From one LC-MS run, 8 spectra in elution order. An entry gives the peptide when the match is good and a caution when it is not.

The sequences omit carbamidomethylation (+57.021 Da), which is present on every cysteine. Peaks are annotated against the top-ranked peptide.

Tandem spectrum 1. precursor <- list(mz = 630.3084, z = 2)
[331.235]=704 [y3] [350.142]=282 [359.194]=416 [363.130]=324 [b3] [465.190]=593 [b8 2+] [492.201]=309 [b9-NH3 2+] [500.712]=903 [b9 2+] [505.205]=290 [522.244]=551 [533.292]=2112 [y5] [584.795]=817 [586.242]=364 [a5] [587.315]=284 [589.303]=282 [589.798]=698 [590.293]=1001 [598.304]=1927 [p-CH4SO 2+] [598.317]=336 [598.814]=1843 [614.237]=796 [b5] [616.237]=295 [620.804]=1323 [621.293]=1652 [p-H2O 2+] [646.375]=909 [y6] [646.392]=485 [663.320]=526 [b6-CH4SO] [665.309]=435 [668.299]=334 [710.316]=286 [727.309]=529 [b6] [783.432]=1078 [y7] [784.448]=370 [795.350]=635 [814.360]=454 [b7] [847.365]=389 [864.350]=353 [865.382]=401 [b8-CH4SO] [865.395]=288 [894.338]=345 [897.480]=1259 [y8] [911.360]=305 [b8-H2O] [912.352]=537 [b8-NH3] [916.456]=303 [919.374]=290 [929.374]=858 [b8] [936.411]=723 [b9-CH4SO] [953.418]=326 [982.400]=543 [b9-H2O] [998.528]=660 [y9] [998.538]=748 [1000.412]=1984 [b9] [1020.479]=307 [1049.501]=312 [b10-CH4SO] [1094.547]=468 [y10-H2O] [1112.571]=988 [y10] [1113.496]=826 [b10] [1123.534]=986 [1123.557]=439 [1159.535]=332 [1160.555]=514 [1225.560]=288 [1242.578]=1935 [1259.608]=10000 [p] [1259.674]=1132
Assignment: M[Oxidation]NTNHISDAIK
Probability: 99%
Other contenders: -
Theoretical neutral mass: 1258.5976 Da | Intensity explained: 62% | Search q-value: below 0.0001 | Observed mass: 1258.602 Da

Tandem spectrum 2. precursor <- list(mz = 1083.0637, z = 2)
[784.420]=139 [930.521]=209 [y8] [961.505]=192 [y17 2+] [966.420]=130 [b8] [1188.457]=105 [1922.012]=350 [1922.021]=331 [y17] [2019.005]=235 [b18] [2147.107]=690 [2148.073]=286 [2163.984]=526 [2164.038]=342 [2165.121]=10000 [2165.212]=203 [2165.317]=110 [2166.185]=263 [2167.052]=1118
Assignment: ENPYFSDIAVVPNKGHHIK
Probability: 60%
Other contenders: anything else (confidence 40%)
Observed mass: 2164.113 Da

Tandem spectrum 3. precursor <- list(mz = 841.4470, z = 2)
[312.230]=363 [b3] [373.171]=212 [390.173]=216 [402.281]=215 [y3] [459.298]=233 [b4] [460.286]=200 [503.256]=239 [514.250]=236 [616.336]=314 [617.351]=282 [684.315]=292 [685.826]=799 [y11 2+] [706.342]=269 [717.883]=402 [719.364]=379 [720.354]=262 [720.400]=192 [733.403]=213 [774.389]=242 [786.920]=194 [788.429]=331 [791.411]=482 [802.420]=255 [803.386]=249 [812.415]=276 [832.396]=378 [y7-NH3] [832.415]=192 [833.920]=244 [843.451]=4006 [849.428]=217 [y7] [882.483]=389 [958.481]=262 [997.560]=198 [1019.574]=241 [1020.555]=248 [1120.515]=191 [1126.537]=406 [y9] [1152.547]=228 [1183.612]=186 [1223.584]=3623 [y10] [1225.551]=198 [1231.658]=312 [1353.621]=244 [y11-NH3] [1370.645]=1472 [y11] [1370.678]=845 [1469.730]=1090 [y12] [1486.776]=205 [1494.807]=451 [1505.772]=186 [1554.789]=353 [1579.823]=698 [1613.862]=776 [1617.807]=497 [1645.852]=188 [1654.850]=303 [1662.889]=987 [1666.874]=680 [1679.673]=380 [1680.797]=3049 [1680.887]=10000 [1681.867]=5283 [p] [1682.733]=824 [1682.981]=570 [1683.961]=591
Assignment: VIVFPNYNMSDVRK
Probability: 90%
Other contenders: -
Theoretical neutral mass: 1680.8658 Da | Intensity explained: 30% | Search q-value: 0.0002 | Observed mass: 1680.879 Da

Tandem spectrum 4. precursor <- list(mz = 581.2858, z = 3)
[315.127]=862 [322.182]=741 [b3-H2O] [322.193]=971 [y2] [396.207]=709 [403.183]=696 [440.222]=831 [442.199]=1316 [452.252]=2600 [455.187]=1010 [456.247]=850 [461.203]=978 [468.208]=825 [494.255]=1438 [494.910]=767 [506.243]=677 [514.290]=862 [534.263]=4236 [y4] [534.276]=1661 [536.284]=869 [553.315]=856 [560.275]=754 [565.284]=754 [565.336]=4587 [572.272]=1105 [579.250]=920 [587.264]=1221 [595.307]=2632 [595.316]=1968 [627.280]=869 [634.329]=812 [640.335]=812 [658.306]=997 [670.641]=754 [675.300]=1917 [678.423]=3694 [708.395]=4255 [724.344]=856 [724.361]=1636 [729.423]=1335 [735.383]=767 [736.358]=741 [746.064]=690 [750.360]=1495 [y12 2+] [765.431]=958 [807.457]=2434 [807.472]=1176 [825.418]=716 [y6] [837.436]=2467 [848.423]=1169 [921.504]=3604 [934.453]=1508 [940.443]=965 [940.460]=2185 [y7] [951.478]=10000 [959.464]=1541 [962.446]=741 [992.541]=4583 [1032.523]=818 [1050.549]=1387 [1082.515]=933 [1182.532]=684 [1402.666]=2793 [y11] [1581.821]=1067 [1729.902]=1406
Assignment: EIPSFEVDYKPDFR
Probability: 90%
Other contenders: -
Theoretical neutral mass: 1740.8359 Da | Intensity explained: 13% | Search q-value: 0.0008 | Observed mass: 1740.836 Da
Probable co-eluting peptide: GLANEIIFSAK, 2+, precursor 581.83. Ions: 452.252 (y4); 565.336 (y5); 678.423 (y6); 807.457 (y7); 921.504 (y8); 992.541 (y9)

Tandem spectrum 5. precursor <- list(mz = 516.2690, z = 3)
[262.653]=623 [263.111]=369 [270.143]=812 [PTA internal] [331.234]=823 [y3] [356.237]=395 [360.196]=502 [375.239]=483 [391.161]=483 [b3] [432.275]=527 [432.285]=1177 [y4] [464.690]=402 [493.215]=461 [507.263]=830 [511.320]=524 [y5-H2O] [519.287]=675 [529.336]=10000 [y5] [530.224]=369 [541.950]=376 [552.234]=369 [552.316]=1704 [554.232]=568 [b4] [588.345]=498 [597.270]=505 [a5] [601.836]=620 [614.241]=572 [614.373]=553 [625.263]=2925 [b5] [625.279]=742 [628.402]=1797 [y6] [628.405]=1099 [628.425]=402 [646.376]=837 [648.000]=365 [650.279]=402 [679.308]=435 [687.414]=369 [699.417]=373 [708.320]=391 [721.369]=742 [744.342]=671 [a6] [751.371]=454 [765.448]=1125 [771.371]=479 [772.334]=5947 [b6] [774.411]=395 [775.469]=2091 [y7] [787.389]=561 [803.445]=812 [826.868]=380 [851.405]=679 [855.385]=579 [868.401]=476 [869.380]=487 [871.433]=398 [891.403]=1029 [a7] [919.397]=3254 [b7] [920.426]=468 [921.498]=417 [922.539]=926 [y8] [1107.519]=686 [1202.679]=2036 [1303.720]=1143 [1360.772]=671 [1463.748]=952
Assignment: M[Oxidation]KDYAFFVPTALK
Probability: 99%
Other contenders: -
Theoretical neutral mass: 1545.7901 Da | Intensity explained: 53% | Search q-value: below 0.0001 | Observed mass: 1545.785 Da

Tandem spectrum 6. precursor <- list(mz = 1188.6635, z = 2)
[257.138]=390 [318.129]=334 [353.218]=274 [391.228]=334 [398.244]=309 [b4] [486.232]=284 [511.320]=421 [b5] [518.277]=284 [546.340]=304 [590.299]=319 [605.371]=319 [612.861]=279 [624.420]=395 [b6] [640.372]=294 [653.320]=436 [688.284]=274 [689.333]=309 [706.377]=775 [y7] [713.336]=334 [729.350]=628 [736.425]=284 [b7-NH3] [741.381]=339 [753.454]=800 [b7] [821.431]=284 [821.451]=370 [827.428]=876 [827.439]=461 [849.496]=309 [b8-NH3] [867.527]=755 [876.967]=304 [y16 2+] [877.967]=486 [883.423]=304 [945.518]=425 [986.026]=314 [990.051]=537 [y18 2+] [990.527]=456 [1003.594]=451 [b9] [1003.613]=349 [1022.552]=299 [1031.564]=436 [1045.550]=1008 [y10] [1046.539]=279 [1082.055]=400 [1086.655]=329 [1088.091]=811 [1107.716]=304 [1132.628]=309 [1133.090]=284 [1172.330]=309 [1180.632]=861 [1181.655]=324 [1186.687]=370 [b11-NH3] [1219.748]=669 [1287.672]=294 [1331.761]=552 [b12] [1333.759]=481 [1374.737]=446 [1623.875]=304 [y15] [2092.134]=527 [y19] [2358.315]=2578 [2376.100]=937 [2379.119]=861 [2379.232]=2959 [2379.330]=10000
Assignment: NGLLLIELHSLQPELTSSNIGK
Probability: 90%
Other contenders: -
Theoretical neutral mass: 2375.3060 Da | Intensity explained: 17% | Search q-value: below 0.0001 | Observed mass: 2375.312 Da

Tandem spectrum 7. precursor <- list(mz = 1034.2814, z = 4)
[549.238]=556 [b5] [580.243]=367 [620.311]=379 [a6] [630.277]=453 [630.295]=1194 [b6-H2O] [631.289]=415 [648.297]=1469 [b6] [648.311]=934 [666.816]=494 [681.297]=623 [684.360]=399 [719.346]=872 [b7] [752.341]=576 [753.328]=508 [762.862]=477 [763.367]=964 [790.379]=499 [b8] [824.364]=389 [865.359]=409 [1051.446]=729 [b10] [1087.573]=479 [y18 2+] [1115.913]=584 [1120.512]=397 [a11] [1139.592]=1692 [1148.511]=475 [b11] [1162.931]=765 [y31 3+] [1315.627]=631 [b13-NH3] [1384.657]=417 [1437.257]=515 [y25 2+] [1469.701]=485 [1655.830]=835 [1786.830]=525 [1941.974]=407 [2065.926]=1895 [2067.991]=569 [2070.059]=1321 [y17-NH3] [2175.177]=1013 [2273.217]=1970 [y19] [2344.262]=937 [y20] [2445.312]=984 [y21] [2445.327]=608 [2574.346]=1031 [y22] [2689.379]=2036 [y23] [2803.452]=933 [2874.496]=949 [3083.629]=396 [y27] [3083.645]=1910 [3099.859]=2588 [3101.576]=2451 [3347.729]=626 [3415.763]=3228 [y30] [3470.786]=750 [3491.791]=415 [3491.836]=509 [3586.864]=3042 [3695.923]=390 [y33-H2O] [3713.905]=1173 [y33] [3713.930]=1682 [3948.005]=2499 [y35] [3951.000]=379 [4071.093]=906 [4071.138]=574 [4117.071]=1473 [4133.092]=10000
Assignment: SVSM[Oxidation]QVAAM[Oxidation]NPIALDETAVSQETIDKELEIERELLTK
Probability: 90%
Other contenders: -
Theoretical neutral mass: 4133.0760 Da | Intensity explained: 36% | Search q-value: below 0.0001 | Observed mass: 4133.096 Da

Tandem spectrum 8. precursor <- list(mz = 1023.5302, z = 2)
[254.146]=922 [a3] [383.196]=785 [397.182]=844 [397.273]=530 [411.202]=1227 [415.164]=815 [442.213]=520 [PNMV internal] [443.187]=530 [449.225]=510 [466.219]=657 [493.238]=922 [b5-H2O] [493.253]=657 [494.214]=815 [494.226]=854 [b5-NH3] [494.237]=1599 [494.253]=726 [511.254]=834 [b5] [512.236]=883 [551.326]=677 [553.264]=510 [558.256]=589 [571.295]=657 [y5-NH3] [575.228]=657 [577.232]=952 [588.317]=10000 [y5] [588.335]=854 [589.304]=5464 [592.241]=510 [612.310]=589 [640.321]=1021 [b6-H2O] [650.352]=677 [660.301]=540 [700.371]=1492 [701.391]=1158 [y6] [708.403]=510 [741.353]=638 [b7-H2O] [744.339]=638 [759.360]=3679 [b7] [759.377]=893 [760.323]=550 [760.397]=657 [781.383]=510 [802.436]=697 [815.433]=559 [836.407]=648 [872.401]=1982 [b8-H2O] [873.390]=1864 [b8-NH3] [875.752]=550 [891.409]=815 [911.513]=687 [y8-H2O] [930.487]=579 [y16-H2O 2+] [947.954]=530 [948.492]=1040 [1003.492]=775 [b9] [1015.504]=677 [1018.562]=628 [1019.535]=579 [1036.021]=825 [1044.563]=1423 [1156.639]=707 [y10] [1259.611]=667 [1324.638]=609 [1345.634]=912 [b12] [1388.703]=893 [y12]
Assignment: [Gln->pyro-Glu]-QGLQTFTMINDLIPNMVK
Probability: 90%
Other contenders: -
Theoretical neutral mass: 2045.0326 Da | Intensity explained: 44% | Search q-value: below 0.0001 | Observed mass: 2045.046 Da

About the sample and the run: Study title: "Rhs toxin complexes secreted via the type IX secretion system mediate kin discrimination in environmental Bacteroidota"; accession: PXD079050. The origin of the sample is Chryseobacterium nematophagum. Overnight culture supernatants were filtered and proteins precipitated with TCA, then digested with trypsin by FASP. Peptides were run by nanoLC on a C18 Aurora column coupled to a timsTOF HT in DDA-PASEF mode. Conditions of this sample: material: culture supernatant (secreted proteins); time: overnight culture; extract: TCA precipitation. Protease: trypsin. Which instrument? timsTOF HT.